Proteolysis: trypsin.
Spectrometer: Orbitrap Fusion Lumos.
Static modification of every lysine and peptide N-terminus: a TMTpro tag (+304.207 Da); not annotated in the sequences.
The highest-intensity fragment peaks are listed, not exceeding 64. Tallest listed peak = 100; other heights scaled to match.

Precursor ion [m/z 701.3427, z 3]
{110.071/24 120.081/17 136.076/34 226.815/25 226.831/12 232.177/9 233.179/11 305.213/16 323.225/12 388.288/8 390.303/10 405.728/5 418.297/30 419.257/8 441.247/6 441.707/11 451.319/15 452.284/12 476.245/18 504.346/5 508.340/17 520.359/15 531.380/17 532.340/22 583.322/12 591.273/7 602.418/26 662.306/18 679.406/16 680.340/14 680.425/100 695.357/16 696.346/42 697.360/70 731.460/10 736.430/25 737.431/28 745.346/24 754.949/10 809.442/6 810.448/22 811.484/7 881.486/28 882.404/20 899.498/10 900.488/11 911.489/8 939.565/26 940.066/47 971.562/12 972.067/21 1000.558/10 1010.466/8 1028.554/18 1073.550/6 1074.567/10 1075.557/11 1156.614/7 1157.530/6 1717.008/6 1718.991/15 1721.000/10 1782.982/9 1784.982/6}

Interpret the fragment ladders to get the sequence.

Precursor m/z 701.3427 at 3+ works out to 2101.006 Da neutral mass.

y fragments, read from the C-terminus, starting with one water and one proton (19.018):
y 476.245: +457.227 = a gap that this step does not resolve
y 591.273: +115.028 = D
y 662.306: +71.033 = A
The gap from the last y ion to the whole peptide (MH+) is 1439.71, which corresponds to a gap that this step does not resolve

b series read N-terminus first; origin at a proton (1.007):
b1 452.284: +451.277 = F with the terminal +304.21
b2 583.322: +131.038 = M
b3 697.360: +114.038 = N
b4 810.448: +113.088 = L/I
b5 881.486: +71.038 = A
b6 1028.554: +147.068 = F
b7 1156.614: +128.060 = Q

b 1156.614 plus y 662.306 differs from the neutral mass plus two protons by 284.10 = a gap, perhaps H + M(+15.99)

What the steps support is FMNLAFQ[284.10 Da]AD[457.227 Da]; they leave the rest open. Mass does not tell L from I, so L stands for either.

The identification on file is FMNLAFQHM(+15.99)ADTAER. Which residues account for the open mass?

284.10 Da is HM(+15.99), whose residues add up to 284.094.
457.227 Da is TAER, whose residues add up to 457.228.
Total: 2101.005 Da calculated, 2101.006 Da from the precursor.

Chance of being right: 99%
Ion assignments: 697.360 b3, 881.486 b5, 745.346 y7-CH4SO, 110.071 imm. H, 810.448 b4, 882.404 y8-CH4SO, 1028.554 b6, 476.245 y4, 662.306 y6, 120.081 imm. F, 305.213 whole tag, 680.340 b3-NH3, 583.322 b2, 452.284 b1, 1000.558 a6, 1010.466 y9-CH4SO, 1156.614 b7, 591.273 y5, 1157.530 y10-CH4SO
Probably co-isolated: NIFGYQYTIPTHQGR, 3+, precursor 700.37. Ions: 532.340 b2, 679.406 b3, 695.357 y6, 736.430 b4, 899.498 b5